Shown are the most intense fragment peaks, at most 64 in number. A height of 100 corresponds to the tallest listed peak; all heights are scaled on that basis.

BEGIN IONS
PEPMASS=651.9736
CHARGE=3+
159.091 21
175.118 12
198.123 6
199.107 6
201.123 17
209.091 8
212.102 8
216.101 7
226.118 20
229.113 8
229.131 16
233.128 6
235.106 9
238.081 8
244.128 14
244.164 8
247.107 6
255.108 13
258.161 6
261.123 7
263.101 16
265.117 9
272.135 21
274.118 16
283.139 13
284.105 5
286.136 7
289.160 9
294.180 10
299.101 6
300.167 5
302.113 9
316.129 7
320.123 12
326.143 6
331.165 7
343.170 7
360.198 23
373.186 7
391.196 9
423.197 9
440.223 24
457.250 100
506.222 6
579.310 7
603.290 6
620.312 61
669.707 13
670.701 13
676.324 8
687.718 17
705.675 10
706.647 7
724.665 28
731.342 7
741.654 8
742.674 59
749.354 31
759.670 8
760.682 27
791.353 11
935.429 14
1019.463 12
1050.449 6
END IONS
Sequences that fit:
- N[+0.9840]KFDGLDLDWEYPANR, probability 98%
Modifications: deamidation on N1 | Elemental formula: C88H124N22O29 | Backbone bonds with an ion: 13 of 15 | Protein's organism: Mytilus galloprovincialis | Order not fixed by the main ion series: N1-K2, G5-L6
Assigned peaks: immonium W 159.09 | y1 175.12 | b2-H2O 226.12 | y4++ 229.13 | int. YP-CO 233.13 | int. FD-CO 235.11 | b2 244.13 | int. YP 261.12 | int. FD 263.10 | y2-NH3 272.14 | int. DW-CO 274.12 | int. PAN 283.14 | int. DGL 286.14 | y2 289.16 | int. DW 302.11 | int. WE 316.13 | int. FDG 320.12 | y3-NH3 343.17 | y3 360.20 | b3-H2O 373.19 | b3 391.20 | y4-NH3 440.22 | y4 457.25 | b4 506.22 | y5-NH3 603.29 | y5 620.31 | b6 676.32 | y6-H2O 731.34 | y6 749.35 | b7 791.35 | y7 935.43 | b9 1019.46 | y8 1050.45

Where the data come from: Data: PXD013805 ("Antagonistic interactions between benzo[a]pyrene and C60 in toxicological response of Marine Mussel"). Sample from Mytilus galloprovincialis. Experimental condition: material: digestive gland. Enzyme: trypsin. The mass spectrometer was LTQ Orbitrap Velos.